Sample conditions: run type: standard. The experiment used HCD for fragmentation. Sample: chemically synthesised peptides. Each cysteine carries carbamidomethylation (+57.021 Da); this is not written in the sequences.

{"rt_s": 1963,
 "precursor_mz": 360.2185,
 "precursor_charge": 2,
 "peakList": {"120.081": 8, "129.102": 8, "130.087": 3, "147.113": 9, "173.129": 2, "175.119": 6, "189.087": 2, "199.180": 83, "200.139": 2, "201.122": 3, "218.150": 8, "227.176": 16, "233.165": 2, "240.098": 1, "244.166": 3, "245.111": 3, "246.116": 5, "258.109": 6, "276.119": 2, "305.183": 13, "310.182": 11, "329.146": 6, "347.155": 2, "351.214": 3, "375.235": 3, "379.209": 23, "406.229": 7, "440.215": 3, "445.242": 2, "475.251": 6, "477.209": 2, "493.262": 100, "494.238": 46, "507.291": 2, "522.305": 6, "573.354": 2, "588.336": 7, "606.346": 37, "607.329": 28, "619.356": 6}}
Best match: LLSTSAK
Posterior probability: 99%
Chemical formula: C31H58N8O11
Calculated mass: 718.4225 Da
Share of listed intensity explained: 65%
Neutral mass: 718.422 Da
Explained peaks:
m/z 129.102: y1-H2O
m/z 130.087: y1-NH3
m/z 147.113: y1
m/z 189.087: internal-ST
m/z 199.180: a2
m/z 200.139: y2-H2O
m/z 201.122: y2-NH3
m/z 218.150: y2
m/z 227.176: b2
m/z 258.109: internal-STS-H2O
m/z 276.119: internal-STS
m/z 305.183: y3
m/z 347.155: internal-STSA
m/z 351.214: prec-H2O 2+
m/z 406.229: y4
m/z 475.251: y5-H2O
m/z 493.262: y5
m/z 588.336: y6-H2O
m/z 606.346: y6